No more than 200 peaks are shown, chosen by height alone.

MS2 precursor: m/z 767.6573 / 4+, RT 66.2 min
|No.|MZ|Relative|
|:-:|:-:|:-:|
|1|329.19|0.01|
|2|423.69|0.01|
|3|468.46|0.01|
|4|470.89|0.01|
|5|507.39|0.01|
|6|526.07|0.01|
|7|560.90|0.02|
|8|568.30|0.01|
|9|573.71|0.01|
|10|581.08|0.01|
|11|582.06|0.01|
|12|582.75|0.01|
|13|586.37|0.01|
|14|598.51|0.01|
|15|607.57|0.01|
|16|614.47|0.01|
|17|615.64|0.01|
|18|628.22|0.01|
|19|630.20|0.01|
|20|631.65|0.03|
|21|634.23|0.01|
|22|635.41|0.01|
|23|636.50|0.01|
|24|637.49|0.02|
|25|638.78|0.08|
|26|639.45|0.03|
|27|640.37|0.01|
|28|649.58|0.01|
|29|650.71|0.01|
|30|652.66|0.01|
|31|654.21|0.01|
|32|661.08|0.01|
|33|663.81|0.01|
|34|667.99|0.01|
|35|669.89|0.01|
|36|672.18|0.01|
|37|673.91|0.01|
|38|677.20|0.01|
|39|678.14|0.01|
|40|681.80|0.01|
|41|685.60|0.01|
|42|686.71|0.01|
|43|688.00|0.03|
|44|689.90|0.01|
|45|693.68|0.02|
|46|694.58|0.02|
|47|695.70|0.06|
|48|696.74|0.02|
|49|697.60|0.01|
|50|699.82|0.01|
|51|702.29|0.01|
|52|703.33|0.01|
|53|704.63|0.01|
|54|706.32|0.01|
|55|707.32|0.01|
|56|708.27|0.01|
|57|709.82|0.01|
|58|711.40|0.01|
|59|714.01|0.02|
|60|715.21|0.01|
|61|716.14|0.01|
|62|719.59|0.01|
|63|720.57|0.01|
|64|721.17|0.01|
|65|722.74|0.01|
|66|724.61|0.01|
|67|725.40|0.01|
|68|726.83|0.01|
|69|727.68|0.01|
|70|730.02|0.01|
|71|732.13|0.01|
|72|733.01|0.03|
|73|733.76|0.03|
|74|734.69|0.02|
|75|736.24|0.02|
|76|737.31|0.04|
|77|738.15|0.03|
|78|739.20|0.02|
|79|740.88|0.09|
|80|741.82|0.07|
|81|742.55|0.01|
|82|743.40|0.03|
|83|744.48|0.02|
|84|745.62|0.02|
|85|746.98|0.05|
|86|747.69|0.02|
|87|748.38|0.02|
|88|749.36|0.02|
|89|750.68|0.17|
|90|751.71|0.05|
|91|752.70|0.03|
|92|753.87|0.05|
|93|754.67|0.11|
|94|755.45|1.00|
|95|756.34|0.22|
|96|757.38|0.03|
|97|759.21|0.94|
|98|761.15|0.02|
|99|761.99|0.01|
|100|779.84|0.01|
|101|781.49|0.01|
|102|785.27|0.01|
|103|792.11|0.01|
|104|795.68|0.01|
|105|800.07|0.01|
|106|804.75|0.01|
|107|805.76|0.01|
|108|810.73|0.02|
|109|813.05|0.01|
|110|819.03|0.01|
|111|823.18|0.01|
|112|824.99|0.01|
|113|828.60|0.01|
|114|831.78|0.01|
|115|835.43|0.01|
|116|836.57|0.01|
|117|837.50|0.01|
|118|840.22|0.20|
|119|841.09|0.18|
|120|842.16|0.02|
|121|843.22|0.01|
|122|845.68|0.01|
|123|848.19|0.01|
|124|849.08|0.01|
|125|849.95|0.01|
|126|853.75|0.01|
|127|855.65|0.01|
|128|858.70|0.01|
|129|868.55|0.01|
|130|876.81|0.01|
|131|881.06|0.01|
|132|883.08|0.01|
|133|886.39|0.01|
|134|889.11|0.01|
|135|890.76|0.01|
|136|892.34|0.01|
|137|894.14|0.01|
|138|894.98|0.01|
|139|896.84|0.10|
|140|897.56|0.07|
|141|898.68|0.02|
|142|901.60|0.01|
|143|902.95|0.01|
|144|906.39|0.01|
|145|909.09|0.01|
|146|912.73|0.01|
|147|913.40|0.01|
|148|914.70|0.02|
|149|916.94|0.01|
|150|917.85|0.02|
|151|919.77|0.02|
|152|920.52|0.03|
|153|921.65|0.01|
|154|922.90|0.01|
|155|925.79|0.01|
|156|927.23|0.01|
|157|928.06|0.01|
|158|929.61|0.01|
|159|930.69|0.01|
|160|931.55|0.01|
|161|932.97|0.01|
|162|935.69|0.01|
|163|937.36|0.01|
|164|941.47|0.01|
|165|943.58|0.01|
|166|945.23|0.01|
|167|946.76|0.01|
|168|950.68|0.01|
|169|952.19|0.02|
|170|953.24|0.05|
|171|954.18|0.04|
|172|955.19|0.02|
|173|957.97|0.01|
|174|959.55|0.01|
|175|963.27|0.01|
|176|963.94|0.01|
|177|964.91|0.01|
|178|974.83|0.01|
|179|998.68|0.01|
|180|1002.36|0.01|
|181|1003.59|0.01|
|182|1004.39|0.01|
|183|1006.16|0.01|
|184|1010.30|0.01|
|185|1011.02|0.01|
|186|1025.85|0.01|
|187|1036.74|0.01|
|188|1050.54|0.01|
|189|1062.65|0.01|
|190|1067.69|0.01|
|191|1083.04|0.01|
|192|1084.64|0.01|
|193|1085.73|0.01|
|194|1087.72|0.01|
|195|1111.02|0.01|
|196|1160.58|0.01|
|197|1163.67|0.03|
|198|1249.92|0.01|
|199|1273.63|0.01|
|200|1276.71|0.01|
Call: unidentified

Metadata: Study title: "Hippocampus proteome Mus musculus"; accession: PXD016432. The sample analysed here came from Mus musculus. Digestion: trypsin. Run on Orbitrap Fusion ETD, fragmented with CID. Low-resolution MS/MS; allow 0.5 m/z on fragment masses.